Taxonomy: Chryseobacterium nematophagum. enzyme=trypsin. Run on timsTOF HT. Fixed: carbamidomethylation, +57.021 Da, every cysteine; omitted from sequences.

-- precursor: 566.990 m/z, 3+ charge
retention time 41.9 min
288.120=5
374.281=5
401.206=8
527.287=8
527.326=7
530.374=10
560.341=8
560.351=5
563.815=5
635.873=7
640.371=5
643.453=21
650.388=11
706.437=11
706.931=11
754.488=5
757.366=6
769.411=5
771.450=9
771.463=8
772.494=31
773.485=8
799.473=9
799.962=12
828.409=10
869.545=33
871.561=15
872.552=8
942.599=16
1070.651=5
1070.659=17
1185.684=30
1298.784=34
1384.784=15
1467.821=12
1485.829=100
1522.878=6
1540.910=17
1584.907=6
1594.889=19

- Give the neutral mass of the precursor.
  The m/z less the proton mass (1.00728), all multiplied by 3, is 1697.948 Da.

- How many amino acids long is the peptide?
  16 residues long.

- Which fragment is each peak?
  288.12 b(3)+, 374.28 y(3)+, 401.21 b(4)+, 527.33 y(10)-NH3++, 530.37 y(5)+, 643.45 y(6)+, 706.44 y(13)++, 754.49 y(7)-H2O+, 757.37 b(7)+, 772.49 y(7)+, 799.47 y(15)++, 828.41 b(8)+, 871.56 y(8)+, 942.60 y(9)+, 1070.66 y(10)+, 1185.68 y(11)+, 1298.78 y(12)+, 1522.88 y(14)-H2O+, 1540.91 y(14)+

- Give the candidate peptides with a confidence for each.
  1. TGEILDQAVELGVVKK	90%